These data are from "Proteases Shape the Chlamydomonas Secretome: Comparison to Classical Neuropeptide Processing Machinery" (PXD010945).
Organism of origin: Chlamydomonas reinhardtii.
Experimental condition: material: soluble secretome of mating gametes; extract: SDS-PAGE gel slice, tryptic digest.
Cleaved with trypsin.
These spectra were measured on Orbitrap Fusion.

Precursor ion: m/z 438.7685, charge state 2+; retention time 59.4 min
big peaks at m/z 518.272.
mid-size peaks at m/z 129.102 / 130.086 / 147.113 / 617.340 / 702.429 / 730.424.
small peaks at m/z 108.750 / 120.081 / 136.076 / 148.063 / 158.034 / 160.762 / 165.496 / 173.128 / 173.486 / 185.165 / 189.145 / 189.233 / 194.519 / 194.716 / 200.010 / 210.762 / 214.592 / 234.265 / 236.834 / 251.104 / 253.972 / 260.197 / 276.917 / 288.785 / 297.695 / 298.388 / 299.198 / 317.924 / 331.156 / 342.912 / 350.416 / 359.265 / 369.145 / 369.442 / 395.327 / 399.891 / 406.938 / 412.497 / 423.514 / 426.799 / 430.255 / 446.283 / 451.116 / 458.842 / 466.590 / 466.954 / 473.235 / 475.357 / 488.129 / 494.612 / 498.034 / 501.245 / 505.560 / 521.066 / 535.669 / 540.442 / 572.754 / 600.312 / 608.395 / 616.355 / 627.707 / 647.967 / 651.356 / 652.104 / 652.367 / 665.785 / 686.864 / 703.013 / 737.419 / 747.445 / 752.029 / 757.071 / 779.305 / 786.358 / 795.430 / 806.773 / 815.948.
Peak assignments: imm F 120.08 | y1-H2O 129.10 | y1-NH3 130.09 | y1 147.11 | y2 260.20 | y3 359.27 | parent-NH3++ 430.26 | b4-NH3 501.25 | b4 518.27 | b5-NH3 600.31 | b5 617.34 | a6 702.43 | b6 730.42
Best hit: RVFDVLK (50%)